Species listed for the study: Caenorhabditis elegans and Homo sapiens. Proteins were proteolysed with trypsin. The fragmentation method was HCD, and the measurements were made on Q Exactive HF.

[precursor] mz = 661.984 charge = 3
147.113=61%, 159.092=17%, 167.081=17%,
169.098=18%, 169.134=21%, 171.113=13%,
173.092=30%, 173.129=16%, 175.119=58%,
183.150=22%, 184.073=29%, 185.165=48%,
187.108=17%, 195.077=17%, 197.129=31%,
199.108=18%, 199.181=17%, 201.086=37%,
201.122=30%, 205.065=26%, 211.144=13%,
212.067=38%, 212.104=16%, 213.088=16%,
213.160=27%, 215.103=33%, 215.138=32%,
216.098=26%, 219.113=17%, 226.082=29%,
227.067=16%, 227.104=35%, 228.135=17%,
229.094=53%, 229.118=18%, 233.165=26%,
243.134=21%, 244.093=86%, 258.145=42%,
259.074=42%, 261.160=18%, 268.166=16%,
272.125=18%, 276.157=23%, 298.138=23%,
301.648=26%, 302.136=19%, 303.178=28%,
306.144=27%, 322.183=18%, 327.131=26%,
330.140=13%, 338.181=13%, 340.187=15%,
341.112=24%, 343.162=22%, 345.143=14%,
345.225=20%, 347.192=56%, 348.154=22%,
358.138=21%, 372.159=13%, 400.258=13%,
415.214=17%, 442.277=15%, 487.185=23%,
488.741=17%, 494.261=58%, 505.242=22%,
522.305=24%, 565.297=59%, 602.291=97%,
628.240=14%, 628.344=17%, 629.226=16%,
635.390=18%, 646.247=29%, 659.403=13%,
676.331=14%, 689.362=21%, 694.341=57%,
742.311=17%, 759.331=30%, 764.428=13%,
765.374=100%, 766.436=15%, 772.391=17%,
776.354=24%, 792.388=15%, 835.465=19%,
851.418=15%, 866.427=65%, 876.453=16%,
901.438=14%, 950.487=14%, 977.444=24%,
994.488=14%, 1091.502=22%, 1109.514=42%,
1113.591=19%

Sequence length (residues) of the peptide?
18 residues.

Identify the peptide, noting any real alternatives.
NNETGFLVDQTAEAFAEK
Reliability: 0.99
Alternatives: none found

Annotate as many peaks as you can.
147.113: y1
212.067: b2-NH3
229.094: b2
258.145: y2-H2O
272.125: int AEA
276.157: y2
302.136: int TAE
306.144: int TGF
327.131: int NET-H2O
330.140: a3
341.112: b3-NH3
343.162: int VDQ
345.143: int NET
347.192: y3
348.154: int EAF
358.138: b3
488.741: y9-H2O 2+
494.261: y4
565.297: y5
646.247: b6-NH3
676.331: y6-H2O
694.341: y6
759.331: b7-NH3
765.374: y7
776.354: b7
866.427: y8
977.444: y9-NH3
994.488: y9
1091.502: y10-H2O
1109.514: y10